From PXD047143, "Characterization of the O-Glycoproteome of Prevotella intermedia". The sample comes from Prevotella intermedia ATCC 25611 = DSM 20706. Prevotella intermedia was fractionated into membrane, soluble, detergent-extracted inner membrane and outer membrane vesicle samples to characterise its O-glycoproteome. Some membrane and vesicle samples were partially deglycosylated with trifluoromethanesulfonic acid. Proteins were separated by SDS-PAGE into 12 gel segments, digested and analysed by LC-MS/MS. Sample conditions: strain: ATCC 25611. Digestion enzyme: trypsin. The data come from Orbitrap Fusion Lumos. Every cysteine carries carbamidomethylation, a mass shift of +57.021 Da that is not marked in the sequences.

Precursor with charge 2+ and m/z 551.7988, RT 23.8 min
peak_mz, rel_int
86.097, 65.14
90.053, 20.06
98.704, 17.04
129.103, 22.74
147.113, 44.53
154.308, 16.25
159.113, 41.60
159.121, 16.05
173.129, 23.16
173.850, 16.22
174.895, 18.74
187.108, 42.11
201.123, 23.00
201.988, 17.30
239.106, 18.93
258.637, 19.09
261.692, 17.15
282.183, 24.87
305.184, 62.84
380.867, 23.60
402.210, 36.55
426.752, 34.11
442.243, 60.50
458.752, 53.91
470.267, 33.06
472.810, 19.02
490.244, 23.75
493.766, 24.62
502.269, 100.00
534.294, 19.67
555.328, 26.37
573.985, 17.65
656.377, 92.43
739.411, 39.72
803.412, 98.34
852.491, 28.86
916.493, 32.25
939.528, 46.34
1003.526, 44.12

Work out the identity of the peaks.
147.113 is y1, 305.184 is y3, 442.243 is y4, 555.328 is y5, 656.377 is y6, 803.412 is y7, 402.210 is y7^2, 916.493 is y8, 458.752 is y8^2, 1003.526 is y9, 502.269 is y9^2, 187.108 is b2, 129.103 is y1-H2O, 201.123 is y2-NH3, 739.411 is y7-CH4SO, 426.752 is y8-CH4SO^2, 939.528 is y9-CH4SO, 470.267 is y9-CH4SO^2, 282.183 is b3-H2O, 159.113 is a2, 86.097 is imm L/I

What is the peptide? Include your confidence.
VSLM[Oxidation]TIHSAK - 99%